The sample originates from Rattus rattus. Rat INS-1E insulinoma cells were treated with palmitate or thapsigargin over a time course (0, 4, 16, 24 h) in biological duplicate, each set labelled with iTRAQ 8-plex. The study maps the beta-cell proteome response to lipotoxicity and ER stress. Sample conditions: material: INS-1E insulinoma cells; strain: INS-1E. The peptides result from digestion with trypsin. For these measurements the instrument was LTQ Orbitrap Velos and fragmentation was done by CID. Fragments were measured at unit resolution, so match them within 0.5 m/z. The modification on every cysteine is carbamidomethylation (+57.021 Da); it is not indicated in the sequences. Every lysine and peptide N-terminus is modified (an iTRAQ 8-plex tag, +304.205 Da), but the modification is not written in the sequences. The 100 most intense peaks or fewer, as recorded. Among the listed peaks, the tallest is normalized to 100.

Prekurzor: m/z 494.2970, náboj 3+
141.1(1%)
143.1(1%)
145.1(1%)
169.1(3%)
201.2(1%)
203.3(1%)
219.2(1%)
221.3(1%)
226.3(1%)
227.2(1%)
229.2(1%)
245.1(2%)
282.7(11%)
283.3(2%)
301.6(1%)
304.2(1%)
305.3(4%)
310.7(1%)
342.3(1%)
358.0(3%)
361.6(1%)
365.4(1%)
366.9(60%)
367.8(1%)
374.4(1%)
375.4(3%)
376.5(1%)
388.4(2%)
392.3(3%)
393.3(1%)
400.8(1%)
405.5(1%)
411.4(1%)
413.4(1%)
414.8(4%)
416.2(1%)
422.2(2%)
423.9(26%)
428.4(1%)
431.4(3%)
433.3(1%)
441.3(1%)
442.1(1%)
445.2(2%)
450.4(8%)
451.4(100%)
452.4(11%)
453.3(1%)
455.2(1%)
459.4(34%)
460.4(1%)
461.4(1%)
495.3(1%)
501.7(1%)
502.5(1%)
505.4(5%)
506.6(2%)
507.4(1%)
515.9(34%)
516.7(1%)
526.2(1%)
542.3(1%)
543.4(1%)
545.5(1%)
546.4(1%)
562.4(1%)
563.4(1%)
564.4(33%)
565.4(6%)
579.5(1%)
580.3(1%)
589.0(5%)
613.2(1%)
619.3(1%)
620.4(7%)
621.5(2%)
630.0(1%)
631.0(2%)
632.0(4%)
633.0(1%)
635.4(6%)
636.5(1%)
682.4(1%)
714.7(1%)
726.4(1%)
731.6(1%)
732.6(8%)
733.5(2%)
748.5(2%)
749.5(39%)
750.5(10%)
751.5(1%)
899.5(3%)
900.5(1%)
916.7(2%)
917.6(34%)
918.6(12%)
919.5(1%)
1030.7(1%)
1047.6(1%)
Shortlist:
* SLDEPALK	confident
Mods: only the fixed ones; Molecular formula: C52[13C]14H113N15[15N]2O20; Calculated monoisotopic mass: 1479.8758 Da; Intensity explained: 87%; Precursor neutral mass: 1479.869 Da; Residues the ladder does not order: none
Annotation: y2^2+ 282.7; y4^2+ 366.9; b4^2+ 375.4; b1 392.3; b1 13C 393.3; b5-H2O^2+ 414.8; b5^2+ 423.9; y5^2+ 431.4; b6-H2O^2+ 450.4; y1 451.4; y1 13C 452.4; b6^2+ 459.4; b2 505.4; b7^2+ 515.9; y2 564.4; y2 13C 565.4; b3 620.4; b3 13C 621.5; y3 635.4; y3 13C 636.5; y4 732.6; y4 13C 733.5; b4 749.5; b4 13C 750.5; b6-H2O 899.5; b6-H2O 13C 900.5; b6 917.6; b6 13C 918.6